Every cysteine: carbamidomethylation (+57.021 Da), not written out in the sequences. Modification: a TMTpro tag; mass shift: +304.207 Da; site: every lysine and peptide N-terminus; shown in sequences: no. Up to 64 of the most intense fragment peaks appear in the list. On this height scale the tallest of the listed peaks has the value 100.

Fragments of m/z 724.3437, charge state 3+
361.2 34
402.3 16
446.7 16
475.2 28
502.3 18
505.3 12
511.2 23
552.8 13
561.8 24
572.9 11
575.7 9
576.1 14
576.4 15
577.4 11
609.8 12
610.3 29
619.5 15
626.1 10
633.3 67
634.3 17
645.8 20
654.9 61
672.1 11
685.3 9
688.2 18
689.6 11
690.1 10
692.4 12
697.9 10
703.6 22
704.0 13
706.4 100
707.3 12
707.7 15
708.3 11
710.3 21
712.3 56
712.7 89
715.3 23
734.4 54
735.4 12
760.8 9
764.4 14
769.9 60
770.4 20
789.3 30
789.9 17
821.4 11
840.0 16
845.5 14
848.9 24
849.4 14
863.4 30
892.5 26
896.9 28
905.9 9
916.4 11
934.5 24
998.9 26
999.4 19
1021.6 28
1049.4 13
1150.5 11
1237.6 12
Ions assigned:
mz,ion
361.2,y(2) +WR
475.2,y(3) +N
633.3,y(5) +GT
734.4,y(6) +T
863.4,y(7) +E
934.5,y(8) +A
1049.4,y(9) +D
1150.5,y(10) +T
575.7,y(10)^2
505.3,b(2) +AE
764.4,b(5) +TGT
821.4,b(6) +G
892.5,b(7) +A
1021.6,b(8) +E
561.8,b(9)^2 +T
1237.6,b(10) +D
619.5,b(10)^2
654.9,b(11)^2 +A
769.9,b(13)^2 +ET
848.9,b(15)^2 +GT
905.9,b(16)^2 +N
998.9,b(17)^2 +W
916.4,y(8)-18
610.3,b(10)-18^2
789.3,b(14)-18^2
896.9,b(16)-18^2
634.3,y(5) M+1
735.4,y(6) M+1
Likeliest peptide: AETGTGAETDAETGTNWR, probability 99%
Modifications: only the fixed ones | Molecular formula: C83[13C]7H140N24[15N]2O36 | Monoisotopic mass: 2170.0099 Da | Mass error: -0.3 ppm | Share of listed intensity explained: 50% | Backbone bonds with an ion: 13 of 17 | Protein's organism: Streptomyces formicae | Observed mass: 2170.009 Da

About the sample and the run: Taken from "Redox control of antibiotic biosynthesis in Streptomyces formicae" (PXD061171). Taxon: Streptomyces formicae. Sample details: material: whole-cell biomass; medium: SFM agar; time: 5 days growth. The sample was digested using trypsin. Acquired on Orbitrap Eclipse with CID. Low-resolution MS/MS; allow 0.5 m/z on fragment masses.